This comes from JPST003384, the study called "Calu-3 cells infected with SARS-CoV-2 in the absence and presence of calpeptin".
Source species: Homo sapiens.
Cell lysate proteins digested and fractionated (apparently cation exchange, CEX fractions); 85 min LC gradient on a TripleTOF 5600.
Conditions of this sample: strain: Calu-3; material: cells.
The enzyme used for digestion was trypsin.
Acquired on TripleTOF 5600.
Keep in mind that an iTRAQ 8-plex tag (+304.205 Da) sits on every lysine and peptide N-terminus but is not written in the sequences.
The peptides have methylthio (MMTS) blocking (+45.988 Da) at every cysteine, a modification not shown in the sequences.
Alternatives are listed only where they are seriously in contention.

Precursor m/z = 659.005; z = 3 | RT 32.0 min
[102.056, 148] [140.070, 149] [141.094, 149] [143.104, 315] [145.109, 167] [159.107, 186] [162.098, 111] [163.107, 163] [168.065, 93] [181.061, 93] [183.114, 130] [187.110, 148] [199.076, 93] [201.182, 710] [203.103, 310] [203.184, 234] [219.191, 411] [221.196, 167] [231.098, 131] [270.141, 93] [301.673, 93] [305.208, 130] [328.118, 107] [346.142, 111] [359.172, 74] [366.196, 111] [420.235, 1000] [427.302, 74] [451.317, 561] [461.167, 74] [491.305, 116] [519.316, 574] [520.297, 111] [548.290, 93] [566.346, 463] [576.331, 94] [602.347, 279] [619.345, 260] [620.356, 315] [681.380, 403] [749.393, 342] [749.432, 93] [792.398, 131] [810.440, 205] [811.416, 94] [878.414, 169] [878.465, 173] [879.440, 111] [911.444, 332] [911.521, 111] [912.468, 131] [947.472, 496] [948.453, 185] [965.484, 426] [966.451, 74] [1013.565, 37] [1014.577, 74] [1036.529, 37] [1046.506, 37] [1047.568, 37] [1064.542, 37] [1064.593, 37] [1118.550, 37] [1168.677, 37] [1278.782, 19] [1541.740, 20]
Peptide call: DVTEESVTEDDK (prob. 99%)
Mods: only the fixed ones
Formula: C68[13C]14H135N19[15N]2O34
Explained intensity: 47%
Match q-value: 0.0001
Source protein: Overexpressed in colon carcinoma 1 protein (OCC1, Q8TAD7)
Location: 23-34
Order not fixed by the main ion series: E5-S6, T8-E9
Annotated peaks: 420.235 -> b1, 519.316 -> b2, 451.317 -> y1, 947.472 -> b6-H2O, 566.346 -> y2, 965.484 -> b6, 681.380 -> y3, 749.393 -> b4, 620.356 -> b3, 203.103 -> internal TE-CO, 602.347 -> b3-H2O, 102.056 -> E immonium, 187.110 -> internal SV, 792.398 -> y4-H2O, 231.098 -> internal TE, 491.305 -> a2, 1064.542 -> b7